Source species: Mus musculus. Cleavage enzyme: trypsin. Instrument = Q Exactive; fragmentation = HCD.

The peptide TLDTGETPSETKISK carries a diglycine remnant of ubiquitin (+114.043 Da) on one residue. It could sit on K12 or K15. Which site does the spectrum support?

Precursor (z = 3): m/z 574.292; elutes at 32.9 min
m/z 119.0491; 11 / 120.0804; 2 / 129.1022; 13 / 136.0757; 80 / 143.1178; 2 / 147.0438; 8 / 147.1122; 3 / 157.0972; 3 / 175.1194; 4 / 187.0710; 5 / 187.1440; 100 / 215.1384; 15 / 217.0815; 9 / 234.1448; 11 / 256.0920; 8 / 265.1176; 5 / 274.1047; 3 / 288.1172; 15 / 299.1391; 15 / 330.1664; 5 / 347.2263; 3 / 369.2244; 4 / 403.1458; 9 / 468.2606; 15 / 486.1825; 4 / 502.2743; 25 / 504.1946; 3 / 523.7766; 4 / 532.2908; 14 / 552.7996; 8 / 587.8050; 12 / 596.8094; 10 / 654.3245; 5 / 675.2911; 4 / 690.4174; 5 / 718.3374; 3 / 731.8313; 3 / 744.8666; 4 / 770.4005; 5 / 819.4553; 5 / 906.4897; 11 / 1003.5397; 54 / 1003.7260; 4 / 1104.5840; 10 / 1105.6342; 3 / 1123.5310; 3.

There is a fit between y1 at 147.1122, y2 at 234.1448 and y3 at 347.2263 and K12, and none between y1 at 147.1122, y2 at 234.1448 and y3 at 347.2263 and K15. It is on K12, making the peptide TLDTGETPSETK[+114.0429]ISK.

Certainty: 99%
Assignments:
- 187.1440: a2
- 1003.5397: y8
- 502.2743: y8²⁺
- 215.1384: b2
- 288.1172: int(TGE)
- 129.1022: y1-H2O
- 234.1448: y2
- 906.4897: y7
- 1104.5840: y9
- 403.1458: int(DTGE)
- 217.0815: int(DT)
- 256.0920: int(DTG-H2O)
- 552.7996: y9²⁺
- 819.4553: y6
- 770.4005: int(PSETK[+114.0429]I)
- 690.4174: y5
- 330.1664: b3
- 187.0710: int(GE)
- 744.8666: y13-H2O²⁺
- 274.1047: int(DTG)
- 147.1122: y1
- 347.2263: y3